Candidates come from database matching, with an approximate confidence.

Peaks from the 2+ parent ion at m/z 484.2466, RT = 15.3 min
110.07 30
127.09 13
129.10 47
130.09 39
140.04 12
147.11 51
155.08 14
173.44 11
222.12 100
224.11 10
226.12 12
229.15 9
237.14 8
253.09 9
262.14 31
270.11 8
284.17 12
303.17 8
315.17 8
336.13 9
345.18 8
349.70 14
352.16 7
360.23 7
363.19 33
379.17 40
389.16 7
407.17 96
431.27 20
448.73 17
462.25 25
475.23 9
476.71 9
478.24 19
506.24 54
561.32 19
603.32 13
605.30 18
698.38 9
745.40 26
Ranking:
  [+26.0157]-AGDHVVTDK: 80%
Matched peaks: {"y1": 147.11, "y2": 262.14, "y3": 363.19, "y4": 462.25, "y5": 561.32, "y6": 698.38, "y6++": 349.70, "b2": 155.08, "b3": 270.11, "b4": 407.17, "b5": 506.24, "b6": 605.30, "y1-H2O": 129.10, "y1-NH3": 130.09, "y3-H2O": 345.18, "b4-H2O": 389.16, "a2": 127.09, "a4": 379.17, "a5": 478.24, "prec-H2O++": 475.23, "internal HV": 237.14, "internal DH": 253.09, "internal DHV": 352.16, "imm. H": 110.07}

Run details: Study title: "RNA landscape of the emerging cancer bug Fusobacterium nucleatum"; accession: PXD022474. The sample was taken from Fusobacterium nucleatum subsp. nucleatum ATCC 23726. Sample conditions: strain: ATCC 23726. The peptides come from proteins digested with trypsin. Instrument: Orbitrap Fusion; fragmentation: HCD.